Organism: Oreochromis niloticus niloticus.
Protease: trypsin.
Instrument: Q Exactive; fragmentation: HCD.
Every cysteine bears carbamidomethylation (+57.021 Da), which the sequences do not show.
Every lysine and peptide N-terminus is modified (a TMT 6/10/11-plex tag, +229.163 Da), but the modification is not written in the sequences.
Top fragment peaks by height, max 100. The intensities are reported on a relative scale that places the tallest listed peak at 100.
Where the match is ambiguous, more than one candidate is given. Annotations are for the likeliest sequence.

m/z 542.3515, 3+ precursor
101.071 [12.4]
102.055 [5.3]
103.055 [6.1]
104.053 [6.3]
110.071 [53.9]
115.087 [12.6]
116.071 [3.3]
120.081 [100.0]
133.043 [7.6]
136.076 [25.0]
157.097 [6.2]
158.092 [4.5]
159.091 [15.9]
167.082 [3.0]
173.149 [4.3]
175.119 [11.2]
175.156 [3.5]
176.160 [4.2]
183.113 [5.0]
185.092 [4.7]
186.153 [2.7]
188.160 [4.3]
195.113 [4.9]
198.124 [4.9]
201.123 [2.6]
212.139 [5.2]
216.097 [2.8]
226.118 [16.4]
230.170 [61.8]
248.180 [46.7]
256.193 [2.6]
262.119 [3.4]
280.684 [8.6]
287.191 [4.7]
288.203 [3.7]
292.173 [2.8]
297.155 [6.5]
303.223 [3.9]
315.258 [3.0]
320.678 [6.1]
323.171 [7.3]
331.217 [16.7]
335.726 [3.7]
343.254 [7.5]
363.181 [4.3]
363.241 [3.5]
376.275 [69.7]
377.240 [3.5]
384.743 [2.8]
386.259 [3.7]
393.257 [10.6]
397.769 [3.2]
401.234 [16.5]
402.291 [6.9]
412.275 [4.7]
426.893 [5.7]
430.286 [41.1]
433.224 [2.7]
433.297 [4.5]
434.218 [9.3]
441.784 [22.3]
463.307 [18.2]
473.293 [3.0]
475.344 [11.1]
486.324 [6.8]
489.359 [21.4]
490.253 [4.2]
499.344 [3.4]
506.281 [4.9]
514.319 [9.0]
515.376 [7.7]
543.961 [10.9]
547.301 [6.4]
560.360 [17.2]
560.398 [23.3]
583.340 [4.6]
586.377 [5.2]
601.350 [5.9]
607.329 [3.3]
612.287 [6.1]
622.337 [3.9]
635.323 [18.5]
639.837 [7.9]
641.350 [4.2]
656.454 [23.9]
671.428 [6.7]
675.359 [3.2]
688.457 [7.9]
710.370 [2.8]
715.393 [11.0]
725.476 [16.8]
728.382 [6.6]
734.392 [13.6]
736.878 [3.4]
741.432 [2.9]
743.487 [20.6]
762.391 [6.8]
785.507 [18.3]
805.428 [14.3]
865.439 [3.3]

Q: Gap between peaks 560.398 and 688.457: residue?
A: Spacing 128.059 -> glutamine (Q), residue mass 128.059.

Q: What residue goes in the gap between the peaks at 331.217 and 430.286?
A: Spacing 99.069 -> valine (V), residue mass 99.068.

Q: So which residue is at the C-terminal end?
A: It is lysine (K).

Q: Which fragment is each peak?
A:
- y1, 376.275
- cleaved tag, 230.170
- b2, 430.286
- b4, 656.454
- y3, 560.398
- y6^2+, 441.784
- y2, 489.359
- b5, 743.487
- y5, 785.507
- b5-18, 725.476
- b1, 331.217
- imm(Q), 101.071
- y5^2+, 393.257
- y4, 688.457
- a3, 515.376
- PPQ internal, 323.171
- a2, 402.291
- y4-17, 671.428
- PQA internal, 297.155
- b2-18, 412.275
- a1, 303.223
- y5-17^2+, 384.743

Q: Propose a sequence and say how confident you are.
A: TVILSPPQALK (prob. 0.99)

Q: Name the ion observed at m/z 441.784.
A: That peak, m/z 441.784, is y6^2+: the last 6 residues (PPQALK), charge 2+.

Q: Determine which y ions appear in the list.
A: y1, y2, y3, y4, y5 and y6.

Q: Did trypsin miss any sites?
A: Missed sites: 0.

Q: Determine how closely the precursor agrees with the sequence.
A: Calculated m/z: 542.3516; error: -0.2 ppm.